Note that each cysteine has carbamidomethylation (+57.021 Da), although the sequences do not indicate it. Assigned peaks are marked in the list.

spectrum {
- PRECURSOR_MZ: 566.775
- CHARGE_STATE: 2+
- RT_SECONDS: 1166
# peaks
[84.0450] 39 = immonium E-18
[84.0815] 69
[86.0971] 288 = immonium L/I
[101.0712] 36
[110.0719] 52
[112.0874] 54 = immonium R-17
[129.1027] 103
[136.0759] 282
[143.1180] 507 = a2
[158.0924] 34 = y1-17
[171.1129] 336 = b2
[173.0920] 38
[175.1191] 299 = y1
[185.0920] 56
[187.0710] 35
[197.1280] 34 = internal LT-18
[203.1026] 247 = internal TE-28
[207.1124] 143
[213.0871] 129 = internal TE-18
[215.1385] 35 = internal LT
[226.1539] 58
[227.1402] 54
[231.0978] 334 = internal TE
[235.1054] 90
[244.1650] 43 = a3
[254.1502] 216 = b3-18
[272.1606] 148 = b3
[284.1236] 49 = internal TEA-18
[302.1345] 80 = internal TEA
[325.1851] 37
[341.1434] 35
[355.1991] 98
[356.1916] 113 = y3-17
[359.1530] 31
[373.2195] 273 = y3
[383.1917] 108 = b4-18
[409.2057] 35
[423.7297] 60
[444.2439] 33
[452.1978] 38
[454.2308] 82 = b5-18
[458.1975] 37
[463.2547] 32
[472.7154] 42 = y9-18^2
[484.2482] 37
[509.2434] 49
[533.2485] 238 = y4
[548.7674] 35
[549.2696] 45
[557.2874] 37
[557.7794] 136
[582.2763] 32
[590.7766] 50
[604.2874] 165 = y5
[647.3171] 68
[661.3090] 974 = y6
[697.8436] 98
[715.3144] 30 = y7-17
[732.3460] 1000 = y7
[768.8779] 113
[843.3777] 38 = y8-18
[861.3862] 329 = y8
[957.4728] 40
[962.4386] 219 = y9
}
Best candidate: GLTEAGACPTR
ID confidence: 0.99
PTMs: only the fixed ones; Chemical formula: C45H77N15O17S; Share of listed intensity explained: 75%; Cleavages seen: 8 of 10; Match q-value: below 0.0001; Protein match: Leu/Ile/Val-binding protein (LIV-BP) (FRAAL3554, Q0RJW3); Location: 294-304; Organism: Frankia alni; Precursor neutral mass: 1131.535 Da; Residues whose order the peaks leave open: G1-L2, P9-T10

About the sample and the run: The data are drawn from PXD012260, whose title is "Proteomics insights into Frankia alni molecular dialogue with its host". Derived from Frankia alni ACN14a. Experimental condition: strain: ACN14a. The digesting enzyme was trypsin. Acquired on Q Exactive.